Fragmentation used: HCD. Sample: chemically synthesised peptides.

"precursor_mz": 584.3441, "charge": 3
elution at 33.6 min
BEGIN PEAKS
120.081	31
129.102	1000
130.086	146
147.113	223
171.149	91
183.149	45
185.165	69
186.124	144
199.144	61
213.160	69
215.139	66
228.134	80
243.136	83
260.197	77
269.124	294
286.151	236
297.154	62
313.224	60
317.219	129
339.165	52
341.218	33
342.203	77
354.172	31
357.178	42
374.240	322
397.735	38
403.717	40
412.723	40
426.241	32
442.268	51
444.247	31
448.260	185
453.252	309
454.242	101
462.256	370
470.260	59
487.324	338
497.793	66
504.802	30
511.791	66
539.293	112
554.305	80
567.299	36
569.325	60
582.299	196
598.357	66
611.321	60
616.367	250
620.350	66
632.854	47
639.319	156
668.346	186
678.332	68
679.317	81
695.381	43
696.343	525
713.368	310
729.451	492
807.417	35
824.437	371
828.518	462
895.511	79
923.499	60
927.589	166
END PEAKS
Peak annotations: 147.11 is y1, 260.20 is y2, 317.22 is y3, 374.24 is y4, 487.32 is y5, 616.37 is y6, 729.45 is y7, 828.52 is y8, 927.59 is y9, 286.15 is b2, 454.24 is b4, 582.30 is b5, 639.32 is b6, 696.34 is b7, 824.44 is b8, 412.72 is b8++, 923.50 is b9, 462.26 is b9++, 511.79 is b10++, 632.85 is b12++, 129.10 is y1-H2O, 130.09 is y1-NH3, 598.36 is y6-H2O, 269.12 is b2-NH3, 678.33 is b7-H2O, 679.32 is b7-NH3, 807.42 is b8-NH3, 403.72 is b8-H2O++, 453.25 is b9-H2O++, 554.31 is a5, 668.35 is a7, 895.51 is a9, 171.15 is internal VV-CO, 185.17 is internal VL-CO, 186.12 is internal GK, 199.14 is internal VV, 213.16 is internal VL, 215.14 is internal LE-CO, 228.13 is internal LGG, 243.14 is internal LE, 297.15 is internal PAQ, 341.22 is internal LGGL, 342.20 is internal VLE, 357.18 is internal ELGG, 539.29 is internal PAQGGK
Peptide call: ERPAQGGKVVLELGGLK (99%)
Modifications: none | Theoretical neutral mass: 1750.0101 Da | Error: +0.2 ppm | Explained intensity: 86% | Bonds covered: 14 of 16 | Order taken from the database: E1-R2, P3-A4